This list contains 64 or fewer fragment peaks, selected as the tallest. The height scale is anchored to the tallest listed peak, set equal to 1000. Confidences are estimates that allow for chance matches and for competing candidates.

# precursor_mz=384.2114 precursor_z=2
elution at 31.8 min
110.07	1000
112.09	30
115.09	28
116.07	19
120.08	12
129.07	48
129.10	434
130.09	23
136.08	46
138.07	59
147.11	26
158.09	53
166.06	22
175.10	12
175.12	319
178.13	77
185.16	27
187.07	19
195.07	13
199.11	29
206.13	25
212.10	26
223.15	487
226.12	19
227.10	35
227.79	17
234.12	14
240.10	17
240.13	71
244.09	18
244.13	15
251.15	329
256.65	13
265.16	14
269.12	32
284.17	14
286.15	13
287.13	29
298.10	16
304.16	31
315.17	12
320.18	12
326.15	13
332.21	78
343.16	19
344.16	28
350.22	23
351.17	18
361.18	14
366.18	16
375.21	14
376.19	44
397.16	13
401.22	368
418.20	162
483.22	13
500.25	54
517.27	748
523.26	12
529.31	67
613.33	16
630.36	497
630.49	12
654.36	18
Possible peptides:
  HLVGGER: 99%
Explained intensity: 69%
Bonds covered: 6 of 6
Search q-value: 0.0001
Observed mass: 766.408 Da
Residues whose order the peaks leave open: none
Fragment annotation: 110.07 (immonium H), 517.27 (y(5)), 630.36 (y(6)), 223.15 (a(2)), 251.15 (b(2)), 175.12 (y(1)), 418.20 (y(4)), 332.21 (b(3)-H2O), 500.25 (y(5)-NH3), 158.09 (y(1)-NH3), 304.16 (y(2)), 112.09 (immonium R-NH3), 287.13 (y(2)-NH3), 344.16 (y(3)-NH3), 350.22 (b(3)), 343.16 (internal VGGE), 187.07 (internal GE), 244.09 (internal GGE), 613.33 (y(6)-NH3), 361.18 (y(3)), 375.21 (prec-H2O²⁺), 286.15 (y(2)-H2O)

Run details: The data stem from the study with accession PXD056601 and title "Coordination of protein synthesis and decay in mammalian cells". Organism(s): Mus musculus. Proteolysis: trypsin. Precursors were fragmented using HCD; instrument: Orbitrap Exploris 480.